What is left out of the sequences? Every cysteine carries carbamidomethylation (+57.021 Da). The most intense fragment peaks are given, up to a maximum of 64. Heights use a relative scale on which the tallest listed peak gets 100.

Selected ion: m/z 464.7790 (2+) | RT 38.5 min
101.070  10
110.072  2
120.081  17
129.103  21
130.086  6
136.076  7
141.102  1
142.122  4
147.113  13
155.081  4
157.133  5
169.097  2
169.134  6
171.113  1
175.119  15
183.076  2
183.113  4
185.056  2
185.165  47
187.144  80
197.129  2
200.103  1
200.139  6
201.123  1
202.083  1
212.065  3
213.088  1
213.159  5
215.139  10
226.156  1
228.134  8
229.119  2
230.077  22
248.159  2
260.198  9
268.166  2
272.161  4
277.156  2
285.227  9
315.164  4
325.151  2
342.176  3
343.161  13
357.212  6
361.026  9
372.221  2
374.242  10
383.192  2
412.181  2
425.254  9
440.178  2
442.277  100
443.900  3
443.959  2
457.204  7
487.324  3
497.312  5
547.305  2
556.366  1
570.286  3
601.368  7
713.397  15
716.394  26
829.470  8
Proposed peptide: VIDNLNLK
Match probability: 99%
Could also be: nothing close
PTMs: none
Elemental formula: C41H73N11O13
Calculated mass: 927.5389 Da
Precursor mass error: +4.9 ppm
Share of listed intensity explained: 31%
Bonds covered: 7 of 7
Observed mass: 927.543 Da
Order taken from the database: none
Matched peaks: 147.11 [y1+], 260.20 [y2+], 374.24 [y3+], 487.32 [y4+], 601.37 [y5+], 716.39 [y6+], 829.47 [y7+], 213.16 [b2+], 129.10 [y1-H2O+], 130.09 [y1-NH3+], 357.21 [y3-NH3+], 185.17 [a2+], 342.18 [NLN internal], 343.16 [IDN internal], 457.20 [DNLN internal]

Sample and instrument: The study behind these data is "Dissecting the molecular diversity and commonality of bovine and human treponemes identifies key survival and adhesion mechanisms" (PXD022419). Experimental condition: material: cell pellet. Enzyme: trypsin. Data were collected on Q Exactive.